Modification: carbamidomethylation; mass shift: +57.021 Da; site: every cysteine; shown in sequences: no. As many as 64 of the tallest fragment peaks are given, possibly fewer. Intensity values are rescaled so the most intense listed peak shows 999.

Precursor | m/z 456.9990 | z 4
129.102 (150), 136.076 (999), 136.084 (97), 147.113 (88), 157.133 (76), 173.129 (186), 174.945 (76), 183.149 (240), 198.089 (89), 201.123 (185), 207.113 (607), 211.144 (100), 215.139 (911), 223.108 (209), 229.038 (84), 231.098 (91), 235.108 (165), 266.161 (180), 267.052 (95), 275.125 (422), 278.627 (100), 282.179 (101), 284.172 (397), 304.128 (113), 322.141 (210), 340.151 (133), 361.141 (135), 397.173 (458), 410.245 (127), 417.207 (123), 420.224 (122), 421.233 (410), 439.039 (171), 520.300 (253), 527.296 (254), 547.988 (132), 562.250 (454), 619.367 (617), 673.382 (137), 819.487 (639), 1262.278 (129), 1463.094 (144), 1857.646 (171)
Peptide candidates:
1. EEVGFPIAYSIVVHHK, probability 99%
Mods: none | Elemental formula: C86H129N21O23 | Calculated monoisotopic mass: 1823.9570 Da | Precursor mass error: +5.4 ppm | Bond coverage: 8 of 15 | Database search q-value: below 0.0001 | Species: Mus musculus | Precursor neutral mass: 1823.967 Da | Order taken from the database: E1-F5, P6-I7, A8-Y9, S10-I11
Assignments:
147.11,y1
284.17,y2
421.23,y3
520.30,y4
619.37,y5
819.49,y7
410.25,y7++
527.30,y9++
562.25,b5
129.10,y1-H2O
266.16,y2-H2O
340.15,b3-H2O
397.17,b4-H2O
231.10,a2
173.13,int. SI-CO
183.15,int. PI-CO
201.12,int. SI
207.11,int. AY-CO
211.14,int. PI
235.11,int. AY
275.13,int. HH
282.18,int. PIA
304.13,int. AYS-H2O
322.14,int. AYS
136.08,imm(Y)

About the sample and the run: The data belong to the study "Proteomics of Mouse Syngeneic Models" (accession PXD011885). Source organism: Mus musculus. Sample details: strain: RENCA; tumor type: renal cancer; extract: membrane-enriched fraction. Protease for the digest: trypsin. Data were collected with HCD fragmentation on Q Exactive.